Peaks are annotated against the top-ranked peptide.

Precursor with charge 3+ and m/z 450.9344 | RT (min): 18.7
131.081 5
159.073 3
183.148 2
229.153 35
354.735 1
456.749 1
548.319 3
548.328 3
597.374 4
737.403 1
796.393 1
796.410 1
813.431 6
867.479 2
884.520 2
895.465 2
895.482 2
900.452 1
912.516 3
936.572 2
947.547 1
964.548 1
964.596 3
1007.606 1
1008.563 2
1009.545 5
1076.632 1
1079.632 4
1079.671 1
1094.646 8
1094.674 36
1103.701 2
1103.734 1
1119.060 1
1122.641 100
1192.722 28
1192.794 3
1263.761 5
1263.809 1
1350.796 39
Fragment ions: b11 = 1122.641, y2 = 229.153, y11 = 1192.722, a11 = 1094.646, b8 = 813.431, y12 = 1263.761, a2 = 131.081, b10 = 1009.545, y10 = 1079.632, b9 = 912.516, y9 = 964.596, b9-17 = 895.482, b9^2 = 456.749, b8-17 = 796.410
Match: SALDRGGRVPLPI (prob. 0.99)
Modifications: none; Monoisotopic mass: 1349.7779 Da; Mass error: +2.5 ppm; Intensity explained: 63%; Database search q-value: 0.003

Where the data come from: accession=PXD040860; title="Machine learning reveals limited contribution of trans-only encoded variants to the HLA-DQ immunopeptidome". Taxonomy: Homo sapiens. Sample conditions: run type: fraction series; strain: IHW09090; material: HLA-homozygous B lymphoblastoid cells; medium: RPMI with 15% fetal bovine serum and sodium pyruvate; extract: HLA-DQ-bound peptides (SPVL3 antibody affinity eluate); fraction: RP-HPLC fraction 21. Protease treatment was omitted before the peptides were measured. Mass spectrometer used: TripleTOF 5600.